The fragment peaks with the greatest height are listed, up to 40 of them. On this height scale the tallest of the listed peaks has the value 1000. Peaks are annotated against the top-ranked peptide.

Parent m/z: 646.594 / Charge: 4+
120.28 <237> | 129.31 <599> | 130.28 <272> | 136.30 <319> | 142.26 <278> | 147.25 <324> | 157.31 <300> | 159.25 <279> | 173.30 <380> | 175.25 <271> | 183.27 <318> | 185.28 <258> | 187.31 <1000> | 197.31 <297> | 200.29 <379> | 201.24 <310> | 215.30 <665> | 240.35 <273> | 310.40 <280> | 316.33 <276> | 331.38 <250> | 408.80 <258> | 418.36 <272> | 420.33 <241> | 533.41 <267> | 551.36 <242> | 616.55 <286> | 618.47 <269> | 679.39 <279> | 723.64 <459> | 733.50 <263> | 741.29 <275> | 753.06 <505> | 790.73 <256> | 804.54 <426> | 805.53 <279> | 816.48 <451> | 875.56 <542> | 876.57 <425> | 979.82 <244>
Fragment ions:
- 147.25: y1
- 420.33: y3
- 551.36: y4
- 679.39: y5
- 816.48: y6
- 408.80: y6^2
- 979.82: y16^2
- 753.06: y19^3
- 790.73: y20^3
- 215.30: b2
- 129.31: y1-18
- 533.41: y4-18
- 197.31: b2-18
- 310.40: b3-18
- 875.56: b16-18^2
- 187.31: a2
Candidate sequences:
1. LTLAQVEKLEEVTAELHQMC(+57.02)LK 0.90
Theoretical neutral mass: 2582.3448 Da; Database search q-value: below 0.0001; Neutral mass: 2582.347 Da; Order taken from the database: L1-T2, A4-V6, E7-L16, C20-L21

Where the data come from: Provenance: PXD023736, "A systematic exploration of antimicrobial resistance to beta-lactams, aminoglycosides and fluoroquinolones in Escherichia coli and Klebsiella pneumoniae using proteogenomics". Sampled organism(s): Escherichia coli. Clinical Escherichia coli and Klebsiella pneumoniae isolates were profiled by whole genome sequencing, broth microdilution susceptibility testing and shotgun proteomics to see which antimicrobial resistance proteins can be detected by LC-MS/MS and explain resistance to beta-lactams, aminoglycosides and fluoroquinolones. Protein abundances, including porins, were compared between resistant and susceptible isolates. Proteins were digested with trypsin. Spectra were acquired by HCD fragmentation; the instrument was Orbitrap Fusion Lumos. The fragment scans are low resolution (about ±0.5 m/z).